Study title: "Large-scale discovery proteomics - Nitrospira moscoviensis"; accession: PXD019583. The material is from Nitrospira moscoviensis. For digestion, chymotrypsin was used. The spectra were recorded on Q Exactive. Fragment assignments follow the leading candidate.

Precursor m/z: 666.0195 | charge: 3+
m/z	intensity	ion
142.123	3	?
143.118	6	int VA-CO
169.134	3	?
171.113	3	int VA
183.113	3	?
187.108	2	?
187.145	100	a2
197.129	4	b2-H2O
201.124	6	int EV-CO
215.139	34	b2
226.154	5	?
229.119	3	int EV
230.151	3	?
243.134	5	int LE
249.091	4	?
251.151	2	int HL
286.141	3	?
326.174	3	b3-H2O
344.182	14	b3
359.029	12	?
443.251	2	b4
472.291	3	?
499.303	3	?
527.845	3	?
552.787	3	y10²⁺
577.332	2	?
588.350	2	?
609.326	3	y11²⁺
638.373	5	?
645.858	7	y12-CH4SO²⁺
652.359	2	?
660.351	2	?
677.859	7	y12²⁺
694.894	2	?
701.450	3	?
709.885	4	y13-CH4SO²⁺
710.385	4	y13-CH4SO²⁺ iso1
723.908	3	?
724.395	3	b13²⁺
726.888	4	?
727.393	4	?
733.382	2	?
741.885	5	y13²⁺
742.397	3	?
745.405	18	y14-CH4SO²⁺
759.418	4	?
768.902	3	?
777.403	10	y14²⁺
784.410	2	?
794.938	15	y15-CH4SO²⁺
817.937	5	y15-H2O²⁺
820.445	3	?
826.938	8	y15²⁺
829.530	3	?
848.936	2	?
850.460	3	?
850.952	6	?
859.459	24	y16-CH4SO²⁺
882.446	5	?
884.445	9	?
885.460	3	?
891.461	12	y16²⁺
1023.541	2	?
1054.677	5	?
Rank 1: TLEVAQHLGENRVRGVAM(ox) (confidence 90%)
Modifications: oxidation on M18
Chemical formula: C83H142N28O27S
Calculated monoisotopic mass: 1995.0320 Da
Precursor mass error: +2.3 ppm
Intensity explained: 70%
Termini: one end was not made by the enzyme
Order not fixed by the main ion series: T1-L2, G9-V13, R14-M18